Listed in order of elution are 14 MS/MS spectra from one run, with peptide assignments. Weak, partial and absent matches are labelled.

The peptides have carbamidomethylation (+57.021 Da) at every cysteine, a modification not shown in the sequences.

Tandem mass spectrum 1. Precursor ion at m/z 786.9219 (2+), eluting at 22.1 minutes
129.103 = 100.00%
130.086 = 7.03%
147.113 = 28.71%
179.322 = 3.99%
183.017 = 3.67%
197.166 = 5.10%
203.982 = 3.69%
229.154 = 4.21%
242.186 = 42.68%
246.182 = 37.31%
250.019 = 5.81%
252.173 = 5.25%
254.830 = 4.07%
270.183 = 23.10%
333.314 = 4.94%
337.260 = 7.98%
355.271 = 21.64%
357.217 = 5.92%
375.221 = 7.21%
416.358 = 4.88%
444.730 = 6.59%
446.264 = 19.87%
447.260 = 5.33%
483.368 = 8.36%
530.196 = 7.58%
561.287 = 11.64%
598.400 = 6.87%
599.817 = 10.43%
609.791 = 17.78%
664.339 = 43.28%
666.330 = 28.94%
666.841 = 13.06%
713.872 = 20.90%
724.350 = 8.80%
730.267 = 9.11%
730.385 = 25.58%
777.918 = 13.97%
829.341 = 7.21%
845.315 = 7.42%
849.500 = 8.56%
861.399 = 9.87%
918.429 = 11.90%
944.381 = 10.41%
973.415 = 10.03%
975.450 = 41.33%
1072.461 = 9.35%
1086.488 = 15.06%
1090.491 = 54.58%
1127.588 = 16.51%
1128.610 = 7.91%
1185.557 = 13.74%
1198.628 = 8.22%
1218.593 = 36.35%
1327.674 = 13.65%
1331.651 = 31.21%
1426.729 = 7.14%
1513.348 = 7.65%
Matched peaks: 147.113: y(1) | 246.182: y(2) | 375.221: y(3) | 1218.593: y(11) | 609.791: y(11)++ | 1331.651: y(12) | 666.330: y(12)++ | 242.186: b(2) | 355.271: b(3) | 1198.628: b(11) | 599.817: b(11)++ | 1327.674: b(12) | 664.339: b(12)++ | 1426.729: b(13) | 713.872: b(13)++ | 129.103: y(1)-H2O | 130.086: y(1)-NH3 | 229.154: y(2)-NH3 | 357.217: y(3)-H2O | 337.260: b(3)-H2O | 777.918: prec-H2O++
Best hit: KLIADNCASKPEVK [leaning]; alternatively KLIADNCASKEPVK [doubtful]
These differ by one swap of neighbours.

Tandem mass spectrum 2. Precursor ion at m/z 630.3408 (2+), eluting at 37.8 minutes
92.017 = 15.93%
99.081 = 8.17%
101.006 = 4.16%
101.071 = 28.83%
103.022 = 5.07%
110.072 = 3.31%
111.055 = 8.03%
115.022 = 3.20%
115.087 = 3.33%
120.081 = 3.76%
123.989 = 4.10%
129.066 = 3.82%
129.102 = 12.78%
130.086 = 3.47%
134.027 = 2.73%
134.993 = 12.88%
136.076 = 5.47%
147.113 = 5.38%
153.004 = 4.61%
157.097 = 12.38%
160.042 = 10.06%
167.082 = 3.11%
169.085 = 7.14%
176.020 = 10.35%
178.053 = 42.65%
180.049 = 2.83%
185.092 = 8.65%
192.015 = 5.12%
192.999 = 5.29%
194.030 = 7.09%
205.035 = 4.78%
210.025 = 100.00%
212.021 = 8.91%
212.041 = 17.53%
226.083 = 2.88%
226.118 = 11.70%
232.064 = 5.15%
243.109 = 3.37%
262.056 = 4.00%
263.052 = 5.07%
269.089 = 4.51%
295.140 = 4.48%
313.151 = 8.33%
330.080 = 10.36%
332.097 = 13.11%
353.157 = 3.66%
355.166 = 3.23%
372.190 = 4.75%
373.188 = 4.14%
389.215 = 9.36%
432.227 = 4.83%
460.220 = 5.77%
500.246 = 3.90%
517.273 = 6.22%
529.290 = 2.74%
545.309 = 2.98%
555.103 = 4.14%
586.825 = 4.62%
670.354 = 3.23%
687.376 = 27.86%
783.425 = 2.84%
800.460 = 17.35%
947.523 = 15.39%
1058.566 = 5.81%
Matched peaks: 147.113: y(1) | 389.215: y(3) | 517.273: y(4) | 687.376: y(6) | 800.460: y(7) | 947.523: y(8) | 586.825: y(10)++ | 185.092: b(2) | 313.151: b(3) | 460.220: b(4) | 129.102: y(1)-H2O | 130.086: y(1)-NH3 | 372.190: y(3)-NH3 | 500.246: y(4)-NH3 | 670.354: y(6)-NH3 | 783.425: y(7)-NH3 | 1058.566: y(9)-NH3 | 167.082: b(2)-H2O | 295.140: b(3)-H2O | 157.097: a(2) | 432.227: a(4) | 373.188: int PQF | 101.071: imm Q | 120.081: imm F
Best hit: SPQFLGLQNQK [confident]
Chemical formula: C56H90N16O17 | Calculated monoisotopic mass: 1258.6670 Da | Precursor mass error: +0.0 ppm | From protein: Subtilisin-like protease SBT1.6 (SBT1.6, O49607) | Order not shown by the fragments: G6-L7, N9-Q10

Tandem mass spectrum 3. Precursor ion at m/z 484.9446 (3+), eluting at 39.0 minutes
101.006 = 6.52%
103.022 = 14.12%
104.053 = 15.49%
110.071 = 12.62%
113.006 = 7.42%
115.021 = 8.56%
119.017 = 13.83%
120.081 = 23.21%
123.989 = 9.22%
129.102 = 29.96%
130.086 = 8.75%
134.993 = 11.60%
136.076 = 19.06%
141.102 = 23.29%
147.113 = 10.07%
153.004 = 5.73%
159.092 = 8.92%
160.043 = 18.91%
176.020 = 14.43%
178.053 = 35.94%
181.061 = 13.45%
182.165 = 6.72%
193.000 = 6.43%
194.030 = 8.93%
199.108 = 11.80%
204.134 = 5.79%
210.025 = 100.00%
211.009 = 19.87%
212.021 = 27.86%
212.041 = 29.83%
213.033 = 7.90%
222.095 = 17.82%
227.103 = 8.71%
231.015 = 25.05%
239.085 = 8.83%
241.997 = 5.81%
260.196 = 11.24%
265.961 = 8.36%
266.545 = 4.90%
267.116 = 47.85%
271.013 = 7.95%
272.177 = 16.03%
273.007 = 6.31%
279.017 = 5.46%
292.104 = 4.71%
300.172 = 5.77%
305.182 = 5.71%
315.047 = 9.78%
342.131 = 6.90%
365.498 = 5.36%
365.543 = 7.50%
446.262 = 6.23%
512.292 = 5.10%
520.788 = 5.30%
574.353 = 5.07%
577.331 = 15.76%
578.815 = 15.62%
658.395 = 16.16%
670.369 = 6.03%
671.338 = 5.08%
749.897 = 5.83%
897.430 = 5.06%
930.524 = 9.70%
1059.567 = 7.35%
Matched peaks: 147.113: y(1) | 204.134: y(2) | 305.182: y(3) | 520.788: y(9)++ | 577.331: y(10)++ | 670.369: y(11)++ | 300.172: b(2) | 671.338: b(5) | 129.102: y(1)-H2O | 130.086: y(1)-NH3 | 272.177: a(2) | 110.071: imm H | 159.092: imm W
Best hit: LWIEEHIKVTGK [fairly confident]
Chemical formula: C68H109N17O18 | Calculated monoisotopic mass: 1451.8136 Da | Precursor mass error: -1.2 ppm | Order not shown by the fragments: H6-V9

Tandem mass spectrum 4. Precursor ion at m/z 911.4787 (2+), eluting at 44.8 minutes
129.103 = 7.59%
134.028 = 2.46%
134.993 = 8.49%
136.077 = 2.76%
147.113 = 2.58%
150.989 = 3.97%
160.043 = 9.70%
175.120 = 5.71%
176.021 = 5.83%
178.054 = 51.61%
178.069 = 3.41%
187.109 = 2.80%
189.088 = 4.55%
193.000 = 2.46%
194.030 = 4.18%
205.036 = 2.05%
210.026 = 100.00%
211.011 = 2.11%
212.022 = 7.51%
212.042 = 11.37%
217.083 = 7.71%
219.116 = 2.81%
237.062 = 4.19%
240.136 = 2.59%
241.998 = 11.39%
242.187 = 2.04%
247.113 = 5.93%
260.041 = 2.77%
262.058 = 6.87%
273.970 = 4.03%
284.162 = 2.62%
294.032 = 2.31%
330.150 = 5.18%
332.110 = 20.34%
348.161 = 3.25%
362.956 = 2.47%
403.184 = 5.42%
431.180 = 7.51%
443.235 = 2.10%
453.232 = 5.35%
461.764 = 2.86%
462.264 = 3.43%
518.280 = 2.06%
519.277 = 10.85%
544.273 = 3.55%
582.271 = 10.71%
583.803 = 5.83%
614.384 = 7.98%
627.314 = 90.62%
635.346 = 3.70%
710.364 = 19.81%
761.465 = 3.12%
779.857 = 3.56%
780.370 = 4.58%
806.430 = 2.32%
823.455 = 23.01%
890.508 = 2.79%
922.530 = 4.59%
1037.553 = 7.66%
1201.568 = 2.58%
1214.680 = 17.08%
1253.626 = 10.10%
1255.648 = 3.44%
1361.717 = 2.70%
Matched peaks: 147.113: y(1) | 614.384: y(5) | 761.465: y(6) | 890.508: y(7) | 1214.680: y(10) | 1361.717: y(11) | 247.113: b(2) | 348.161: b(3) | 129.103: y(1)-H2O | 284.162: b(3)-CH4SO | 330.150: b(3)-H2O | 443.235: b(4)-H2O | 219.116: a(2)
Best hit: M[+15.9949]VTLM[+15.9949]PVQEFPIEKK [fairly confident]
Chemical formula: C82H136N18O24S2 | Calculated monoisotopic mass: 1820.9416 Da | Precursor mass error: +0.7 ppm | From protein: Coilin (COIL, Q8RWK8) | Order not shown by the fragments: M1-V2, P6-Q8, P11-K14

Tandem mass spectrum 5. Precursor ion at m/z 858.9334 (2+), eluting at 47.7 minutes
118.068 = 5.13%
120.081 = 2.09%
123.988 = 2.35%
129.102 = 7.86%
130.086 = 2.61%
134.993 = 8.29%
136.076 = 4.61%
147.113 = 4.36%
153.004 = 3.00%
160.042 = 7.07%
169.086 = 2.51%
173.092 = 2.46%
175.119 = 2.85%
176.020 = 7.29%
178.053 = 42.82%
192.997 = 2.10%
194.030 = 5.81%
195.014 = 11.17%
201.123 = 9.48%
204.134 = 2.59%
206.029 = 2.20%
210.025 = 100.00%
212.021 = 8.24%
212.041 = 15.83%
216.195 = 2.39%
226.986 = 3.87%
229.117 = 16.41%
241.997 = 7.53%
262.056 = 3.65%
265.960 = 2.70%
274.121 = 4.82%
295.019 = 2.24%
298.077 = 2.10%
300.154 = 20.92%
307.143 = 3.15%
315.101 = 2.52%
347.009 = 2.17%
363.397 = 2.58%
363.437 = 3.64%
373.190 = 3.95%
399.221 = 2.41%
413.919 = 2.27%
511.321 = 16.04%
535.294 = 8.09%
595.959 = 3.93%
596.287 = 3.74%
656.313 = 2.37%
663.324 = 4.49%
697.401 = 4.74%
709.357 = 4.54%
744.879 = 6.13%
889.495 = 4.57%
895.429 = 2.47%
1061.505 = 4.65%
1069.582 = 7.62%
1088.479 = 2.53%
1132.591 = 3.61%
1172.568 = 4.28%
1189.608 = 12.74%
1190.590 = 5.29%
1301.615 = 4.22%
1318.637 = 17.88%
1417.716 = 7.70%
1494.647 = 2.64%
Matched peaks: 147.113: y(1) | 307.143: y(2) | 663.324: y(5) | 889.495: y(7) | 1132.591: y(9) | 1189.608: y(10) | 1318.637: y(11) | 1417.716: y(12) | 709.357: y(12)++ | 744.879: y(13)++ | 229.117: b(2) | 300.154: b(3) | 399.221: b(4) | 129.102: y(1)-H2O | 130.086: y(1)-NH3 | 1172.568: y(10)-NH3 | 1301.615: y(11)-NH3 | 201.123: a(2)
Best hit: DLAVEGNEIIREACK [confident]
Chemical formula: C71H121N21O26S | Calculated monoisotopic mass: 1715.8512 Da | Precursor mass error: +0.6 ppm | From protein: Ribulose bisphosphate carboxylase large chain (rbcL, O03042) | Order not shown by the fragments: D1-L2, N7-E8, R11-A13

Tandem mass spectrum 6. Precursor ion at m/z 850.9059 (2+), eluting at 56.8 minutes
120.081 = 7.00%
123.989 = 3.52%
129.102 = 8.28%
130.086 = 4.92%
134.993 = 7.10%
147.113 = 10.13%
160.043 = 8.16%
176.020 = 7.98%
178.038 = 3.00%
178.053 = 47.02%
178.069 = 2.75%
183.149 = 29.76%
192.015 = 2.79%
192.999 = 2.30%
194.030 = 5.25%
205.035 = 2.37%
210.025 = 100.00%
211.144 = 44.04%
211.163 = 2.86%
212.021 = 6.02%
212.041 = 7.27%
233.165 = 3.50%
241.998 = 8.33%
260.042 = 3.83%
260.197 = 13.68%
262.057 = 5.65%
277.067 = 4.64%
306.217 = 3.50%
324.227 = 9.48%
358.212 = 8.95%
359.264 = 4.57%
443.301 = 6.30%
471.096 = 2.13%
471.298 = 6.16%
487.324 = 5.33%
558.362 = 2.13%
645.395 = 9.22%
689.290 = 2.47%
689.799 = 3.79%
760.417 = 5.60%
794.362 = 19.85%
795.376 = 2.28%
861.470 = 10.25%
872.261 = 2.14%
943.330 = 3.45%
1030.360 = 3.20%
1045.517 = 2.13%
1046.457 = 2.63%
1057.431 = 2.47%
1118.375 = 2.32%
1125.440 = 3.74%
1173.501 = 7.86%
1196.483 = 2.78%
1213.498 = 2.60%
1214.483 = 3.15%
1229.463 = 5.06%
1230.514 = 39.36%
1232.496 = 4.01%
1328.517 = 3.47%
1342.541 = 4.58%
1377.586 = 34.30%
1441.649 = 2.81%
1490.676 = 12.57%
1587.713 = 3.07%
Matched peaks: none made
Best hit: unassigned

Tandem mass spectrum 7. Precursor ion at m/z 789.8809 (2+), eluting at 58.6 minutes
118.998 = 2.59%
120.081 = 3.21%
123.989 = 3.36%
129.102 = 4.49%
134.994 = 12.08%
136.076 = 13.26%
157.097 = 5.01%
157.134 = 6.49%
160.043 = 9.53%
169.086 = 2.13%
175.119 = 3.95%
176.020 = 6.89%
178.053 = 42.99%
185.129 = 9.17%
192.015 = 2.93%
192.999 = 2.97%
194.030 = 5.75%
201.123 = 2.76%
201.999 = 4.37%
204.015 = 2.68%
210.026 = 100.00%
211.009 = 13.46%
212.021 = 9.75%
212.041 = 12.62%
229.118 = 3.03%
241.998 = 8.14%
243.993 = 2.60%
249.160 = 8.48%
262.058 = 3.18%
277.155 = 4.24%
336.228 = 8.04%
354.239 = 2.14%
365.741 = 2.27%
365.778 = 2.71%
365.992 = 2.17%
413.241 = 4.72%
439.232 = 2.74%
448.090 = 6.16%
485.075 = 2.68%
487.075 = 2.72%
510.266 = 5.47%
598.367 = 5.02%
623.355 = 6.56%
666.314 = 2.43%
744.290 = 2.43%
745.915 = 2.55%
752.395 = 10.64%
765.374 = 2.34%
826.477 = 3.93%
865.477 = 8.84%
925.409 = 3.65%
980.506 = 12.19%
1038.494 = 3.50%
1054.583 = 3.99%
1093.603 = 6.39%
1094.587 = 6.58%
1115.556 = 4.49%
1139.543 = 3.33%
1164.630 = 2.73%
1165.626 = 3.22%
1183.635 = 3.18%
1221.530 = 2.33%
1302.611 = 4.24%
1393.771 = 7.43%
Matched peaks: 666.314: y(5) | 765.374: y(6) | 925.409: y(7) | 1038.494: y(8) | 1139.543: y(9) | 1302.611: y(10) | 277.155: b(2) | 129.102: y(1)-H2O | 249.160: a(2) | 120.081: imm F | 136.076: imm Y
Best hit: YLYTLCVFDQEK [fairly confident]
Chemical formula: C73H107N15O22S | Calculated monoisotopic mass: 1577.7436 Da | Precursor mass error: +2.3 ppm | Order not shown by the fragments: Y1-L2, F8-K12
Likely co-fragmented peptide: SPPIEEVIDAGVVPR (2+, m/z 789.43): 175.119: y(1) | 598.367: y(6) | 826.477: y(8) | 1183.635: y(11) | 1393.771: y(13)

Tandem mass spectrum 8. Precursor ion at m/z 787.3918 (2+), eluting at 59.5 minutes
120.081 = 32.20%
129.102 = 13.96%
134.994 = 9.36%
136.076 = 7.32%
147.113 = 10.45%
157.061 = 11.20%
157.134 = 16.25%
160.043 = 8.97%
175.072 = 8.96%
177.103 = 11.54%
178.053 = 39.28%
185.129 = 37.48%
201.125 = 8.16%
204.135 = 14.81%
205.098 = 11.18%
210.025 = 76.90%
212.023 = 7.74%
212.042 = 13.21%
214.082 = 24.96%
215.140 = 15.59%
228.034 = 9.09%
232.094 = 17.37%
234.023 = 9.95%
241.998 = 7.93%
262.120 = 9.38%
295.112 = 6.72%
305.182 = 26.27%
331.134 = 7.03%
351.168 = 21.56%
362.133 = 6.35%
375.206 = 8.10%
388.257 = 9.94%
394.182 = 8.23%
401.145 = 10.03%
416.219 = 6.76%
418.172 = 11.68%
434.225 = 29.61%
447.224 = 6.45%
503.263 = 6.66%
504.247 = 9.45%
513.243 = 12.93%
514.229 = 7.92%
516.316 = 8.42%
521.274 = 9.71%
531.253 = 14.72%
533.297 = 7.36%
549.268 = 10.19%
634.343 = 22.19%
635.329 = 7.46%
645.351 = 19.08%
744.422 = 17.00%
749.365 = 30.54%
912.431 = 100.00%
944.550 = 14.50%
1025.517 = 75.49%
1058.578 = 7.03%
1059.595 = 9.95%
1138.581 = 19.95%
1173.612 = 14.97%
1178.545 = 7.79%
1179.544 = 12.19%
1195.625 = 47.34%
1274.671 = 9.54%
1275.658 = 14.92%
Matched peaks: 147.113: y(1) | 305.182: y(3) | 434.225: y(4) | 533.297: y(5) | 634.343: y(6) | 749.365: y(7) | 912.431: y(8) | 1025.517: y(9) | 1195.625: y(11) | 175.072: b(2) | 232.094: b(3) | 549.268: b(6) | 129.102: y(1)-H2O | 201.125: y(2)-NH3 | 416.219: y(4)-H2O | 157.061: b(2)-H2O | 214.082: b(3)-H2O | 418.172: b(5)-H2O | 531.253: b(6)-H2O | 521.274: a(6) | 177.103: int GF-CO | 205.098: int GF | 262.120: int GFG | 375.206: int GFGL | 120.081: imm F | 136.076: imm Y
Best hit: SSGFGLIYDTVESAK [confident]
Chemical formula: C70H108N16O25 | Calculated monoisotopic mass: 1572.7672 Da | Precursor mass error: +1.2 ppm | Order not shown by the fragments: G5-L6, S13-A14
Likely co-fragmented peptide: IALTDNSIVEQALGK (2+, m/z 786.44): 185.129: b(2) | 204.135: y(2) | 388.257: y(4) | 516.316: y(5) | 744.422: y(7) | 1173.612: y(11)

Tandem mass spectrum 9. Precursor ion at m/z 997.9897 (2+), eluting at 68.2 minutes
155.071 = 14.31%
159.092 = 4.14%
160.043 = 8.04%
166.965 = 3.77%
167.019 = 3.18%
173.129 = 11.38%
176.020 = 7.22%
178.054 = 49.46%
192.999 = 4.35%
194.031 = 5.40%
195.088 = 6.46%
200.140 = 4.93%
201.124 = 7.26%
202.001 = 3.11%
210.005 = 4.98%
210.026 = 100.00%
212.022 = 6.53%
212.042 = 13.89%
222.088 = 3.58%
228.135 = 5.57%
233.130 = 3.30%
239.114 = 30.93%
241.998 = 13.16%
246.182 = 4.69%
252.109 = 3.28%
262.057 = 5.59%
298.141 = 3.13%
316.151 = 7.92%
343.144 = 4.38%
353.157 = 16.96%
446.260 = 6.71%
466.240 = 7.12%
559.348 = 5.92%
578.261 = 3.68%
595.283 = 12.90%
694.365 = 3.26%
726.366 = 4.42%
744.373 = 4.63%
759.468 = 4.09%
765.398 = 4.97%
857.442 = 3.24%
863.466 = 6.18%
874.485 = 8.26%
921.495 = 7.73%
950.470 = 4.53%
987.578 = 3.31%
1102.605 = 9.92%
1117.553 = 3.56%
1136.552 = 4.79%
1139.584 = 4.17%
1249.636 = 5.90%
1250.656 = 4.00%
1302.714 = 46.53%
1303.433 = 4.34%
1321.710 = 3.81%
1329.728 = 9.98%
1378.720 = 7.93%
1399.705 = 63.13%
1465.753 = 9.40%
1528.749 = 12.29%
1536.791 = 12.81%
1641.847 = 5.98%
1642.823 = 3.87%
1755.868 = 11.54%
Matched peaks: none made
Best hit: none found
A peptide near this m/z would explain some peaks: THNLEPYFESFINNLR (2+, m/z 997.49): 239.114: b(2) | 353.157: b(3) | 466.240: b(4) | 595.283: b(5) | 1139.584: y(9) | 1399.705: y(11) | 1528.749: y(12) | 1755.868: y(14)

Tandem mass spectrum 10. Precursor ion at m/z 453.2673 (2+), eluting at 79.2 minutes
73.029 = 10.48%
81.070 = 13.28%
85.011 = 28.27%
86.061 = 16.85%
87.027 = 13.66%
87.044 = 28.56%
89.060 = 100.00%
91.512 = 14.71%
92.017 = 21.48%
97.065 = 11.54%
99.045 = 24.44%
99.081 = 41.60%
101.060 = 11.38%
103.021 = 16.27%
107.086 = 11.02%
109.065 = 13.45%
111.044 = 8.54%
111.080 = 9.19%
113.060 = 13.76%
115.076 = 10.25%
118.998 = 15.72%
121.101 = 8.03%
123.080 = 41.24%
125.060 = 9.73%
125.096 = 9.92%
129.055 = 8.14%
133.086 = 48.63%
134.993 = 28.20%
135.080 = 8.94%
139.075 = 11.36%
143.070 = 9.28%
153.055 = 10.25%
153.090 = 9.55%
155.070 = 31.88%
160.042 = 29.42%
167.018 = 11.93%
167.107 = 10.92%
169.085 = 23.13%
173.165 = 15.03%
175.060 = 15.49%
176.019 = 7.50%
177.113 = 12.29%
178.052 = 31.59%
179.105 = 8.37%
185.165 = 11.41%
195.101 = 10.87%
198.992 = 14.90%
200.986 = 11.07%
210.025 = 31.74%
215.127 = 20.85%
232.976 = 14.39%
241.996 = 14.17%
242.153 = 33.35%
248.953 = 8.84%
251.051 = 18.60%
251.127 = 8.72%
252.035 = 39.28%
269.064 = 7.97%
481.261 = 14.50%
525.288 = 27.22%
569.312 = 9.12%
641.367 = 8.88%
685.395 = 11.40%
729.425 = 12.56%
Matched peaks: none made
Best hit: no confident match

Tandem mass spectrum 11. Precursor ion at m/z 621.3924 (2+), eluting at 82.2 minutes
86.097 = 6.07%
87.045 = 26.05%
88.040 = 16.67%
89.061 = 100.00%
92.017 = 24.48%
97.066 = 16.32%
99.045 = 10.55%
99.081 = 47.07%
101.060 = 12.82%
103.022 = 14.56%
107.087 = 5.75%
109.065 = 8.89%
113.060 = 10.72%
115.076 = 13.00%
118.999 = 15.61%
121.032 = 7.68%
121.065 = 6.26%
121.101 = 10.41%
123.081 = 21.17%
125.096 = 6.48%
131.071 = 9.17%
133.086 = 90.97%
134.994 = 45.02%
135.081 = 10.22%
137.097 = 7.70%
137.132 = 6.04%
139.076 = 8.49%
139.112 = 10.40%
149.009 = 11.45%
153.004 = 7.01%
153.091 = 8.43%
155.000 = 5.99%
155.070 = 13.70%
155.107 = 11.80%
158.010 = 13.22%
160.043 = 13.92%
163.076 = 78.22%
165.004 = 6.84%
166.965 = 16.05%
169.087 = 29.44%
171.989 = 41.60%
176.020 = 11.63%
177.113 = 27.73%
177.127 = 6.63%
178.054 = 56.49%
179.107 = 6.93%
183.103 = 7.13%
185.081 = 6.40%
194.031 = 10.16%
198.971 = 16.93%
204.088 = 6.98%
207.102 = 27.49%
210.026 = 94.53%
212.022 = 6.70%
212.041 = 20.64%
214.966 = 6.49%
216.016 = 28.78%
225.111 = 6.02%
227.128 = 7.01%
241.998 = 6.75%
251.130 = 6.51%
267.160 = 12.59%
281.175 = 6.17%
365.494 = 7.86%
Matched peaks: none made
Best hit: unidentified

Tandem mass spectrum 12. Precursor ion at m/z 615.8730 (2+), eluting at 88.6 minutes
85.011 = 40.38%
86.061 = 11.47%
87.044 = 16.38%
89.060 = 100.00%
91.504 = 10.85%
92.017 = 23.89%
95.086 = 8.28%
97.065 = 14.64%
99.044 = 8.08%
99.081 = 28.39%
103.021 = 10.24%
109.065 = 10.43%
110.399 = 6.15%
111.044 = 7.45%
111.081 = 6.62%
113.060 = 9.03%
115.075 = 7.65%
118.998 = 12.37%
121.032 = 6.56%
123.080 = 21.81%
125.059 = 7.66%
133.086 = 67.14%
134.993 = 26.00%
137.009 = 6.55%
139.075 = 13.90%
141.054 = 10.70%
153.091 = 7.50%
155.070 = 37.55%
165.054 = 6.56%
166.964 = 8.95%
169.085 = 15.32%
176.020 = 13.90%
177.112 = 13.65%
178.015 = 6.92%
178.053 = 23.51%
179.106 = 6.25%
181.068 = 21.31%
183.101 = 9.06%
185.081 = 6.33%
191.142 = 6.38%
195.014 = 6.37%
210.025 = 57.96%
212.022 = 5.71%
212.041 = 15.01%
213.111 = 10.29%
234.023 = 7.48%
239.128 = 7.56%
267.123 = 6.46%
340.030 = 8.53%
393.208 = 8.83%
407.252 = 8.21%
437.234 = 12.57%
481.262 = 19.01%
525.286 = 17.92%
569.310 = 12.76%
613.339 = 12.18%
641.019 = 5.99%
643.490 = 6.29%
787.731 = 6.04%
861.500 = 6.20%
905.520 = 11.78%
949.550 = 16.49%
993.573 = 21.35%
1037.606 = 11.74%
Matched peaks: none made
Best hit: no peptide assigned

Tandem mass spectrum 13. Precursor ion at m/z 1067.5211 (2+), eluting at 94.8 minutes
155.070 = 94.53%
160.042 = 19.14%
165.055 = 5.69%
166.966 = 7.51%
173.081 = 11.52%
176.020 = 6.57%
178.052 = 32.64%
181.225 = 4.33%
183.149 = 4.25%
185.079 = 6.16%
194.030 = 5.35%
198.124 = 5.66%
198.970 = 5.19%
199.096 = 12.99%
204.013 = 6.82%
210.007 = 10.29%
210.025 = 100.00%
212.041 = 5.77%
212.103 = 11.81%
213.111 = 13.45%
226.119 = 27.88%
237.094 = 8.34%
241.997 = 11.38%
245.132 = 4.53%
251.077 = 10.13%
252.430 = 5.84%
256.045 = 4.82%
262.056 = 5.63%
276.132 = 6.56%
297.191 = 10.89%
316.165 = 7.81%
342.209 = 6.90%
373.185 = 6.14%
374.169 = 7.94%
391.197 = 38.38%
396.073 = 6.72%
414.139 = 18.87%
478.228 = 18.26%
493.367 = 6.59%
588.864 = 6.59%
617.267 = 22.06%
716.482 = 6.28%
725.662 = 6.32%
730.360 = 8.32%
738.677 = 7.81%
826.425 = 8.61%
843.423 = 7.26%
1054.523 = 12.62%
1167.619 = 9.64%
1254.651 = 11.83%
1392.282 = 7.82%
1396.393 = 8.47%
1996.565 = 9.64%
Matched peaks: none made
Best hit: unidentified

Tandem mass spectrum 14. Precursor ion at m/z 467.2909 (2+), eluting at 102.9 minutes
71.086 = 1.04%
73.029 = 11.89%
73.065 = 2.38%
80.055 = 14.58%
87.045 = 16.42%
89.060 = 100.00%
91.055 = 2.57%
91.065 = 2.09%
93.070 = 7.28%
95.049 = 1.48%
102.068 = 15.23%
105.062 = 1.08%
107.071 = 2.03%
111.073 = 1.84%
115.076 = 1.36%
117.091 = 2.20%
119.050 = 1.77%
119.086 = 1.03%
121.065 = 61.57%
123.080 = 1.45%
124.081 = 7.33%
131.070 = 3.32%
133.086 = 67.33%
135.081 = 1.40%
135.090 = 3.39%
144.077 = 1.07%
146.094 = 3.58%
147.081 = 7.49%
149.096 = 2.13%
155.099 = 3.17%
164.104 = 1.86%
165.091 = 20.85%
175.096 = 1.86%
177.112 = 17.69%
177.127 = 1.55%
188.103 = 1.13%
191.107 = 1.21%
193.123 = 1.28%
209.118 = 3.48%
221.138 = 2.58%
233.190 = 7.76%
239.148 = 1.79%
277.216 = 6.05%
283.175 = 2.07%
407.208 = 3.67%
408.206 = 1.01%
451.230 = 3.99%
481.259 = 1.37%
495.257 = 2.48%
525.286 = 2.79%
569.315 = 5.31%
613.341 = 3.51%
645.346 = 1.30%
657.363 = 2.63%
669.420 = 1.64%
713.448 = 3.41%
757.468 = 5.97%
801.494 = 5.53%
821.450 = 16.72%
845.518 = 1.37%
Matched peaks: none made
Best hit: no reliable match

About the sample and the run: The sample comes from Arabidopsis thaliana. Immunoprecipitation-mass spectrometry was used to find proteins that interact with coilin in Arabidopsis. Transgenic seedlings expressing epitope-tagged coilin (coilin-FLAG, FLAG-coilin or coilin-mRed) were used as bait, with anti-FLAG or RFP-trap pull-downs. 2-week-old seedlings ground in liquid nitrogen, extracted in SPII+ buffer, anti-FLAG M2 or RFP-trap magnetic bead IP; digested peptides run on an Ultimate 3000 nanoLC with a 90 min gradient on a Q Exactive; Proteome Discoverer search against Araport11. Sample details: strain: Col-0; material: seedlings; time: 2 weeks old. Proteins were subjected to digestion with trypsin. Spectra were acquired by HCD fragmentation; the instrument was Q Exactive.